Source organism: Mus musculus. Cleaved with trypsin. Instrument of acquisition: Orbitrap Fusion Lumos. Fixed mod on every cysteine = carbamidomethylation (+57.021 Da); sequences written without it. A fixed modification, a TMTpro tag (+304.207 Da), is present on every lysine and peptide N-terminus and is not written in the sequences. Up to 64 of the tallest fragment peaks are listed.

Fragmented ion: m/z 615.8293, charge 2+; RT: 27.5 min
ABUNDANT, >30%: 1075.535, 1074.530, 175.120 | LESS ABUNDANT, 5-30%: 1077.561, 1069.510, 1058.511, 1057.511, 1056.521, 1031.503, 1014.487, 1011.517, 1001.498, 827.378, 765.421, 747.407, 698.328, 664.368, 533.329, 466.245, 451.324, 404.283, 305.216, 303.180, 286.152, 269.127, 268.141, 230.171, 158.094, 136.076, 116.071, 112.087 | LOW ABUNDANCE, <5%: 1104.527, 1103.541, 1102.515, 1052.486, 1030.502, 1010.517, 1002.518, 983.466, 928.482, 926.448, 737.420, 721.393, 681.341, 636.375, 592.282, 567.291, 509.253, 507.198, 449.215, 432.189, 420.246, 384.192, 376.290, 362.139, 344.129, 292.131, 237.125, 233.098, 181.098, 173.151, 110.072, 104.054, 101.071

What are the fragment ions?
175.12 -> y1 +R, 303.18 -> y2 +Q, 466.25 -> y3 +Y, 567.29 -> y4 +T, 698.33 -> y5 +M, 827.38 -> y6 +E, 404.28 -> b1 +V, 533.33 -> b2 +E, 664.37 -> b3 +M, 765.42 -> b4 +T, 928.48 -> b5 +Y, 158.09 -> y1-NH3, 286.15 -> y2-NH3, 449.22 -> y3-NH3, 747.41 -> b4-H2O, 376.29 -> a1, 636.38 -> a3, 737.42 -> a4, 344.13 -> int(EMT-H2O), 362.14 -> int(EMT), 101.07 -> imm. Q, 104.05 -> imm. M, 112.09 -> imm. R-NH3, 136.08 -> imm. Y, 305.22 -> tag ion

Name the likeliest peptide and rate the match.
VEMTYQR, firm, 99%

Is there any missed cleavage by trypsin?
No missed cleavages.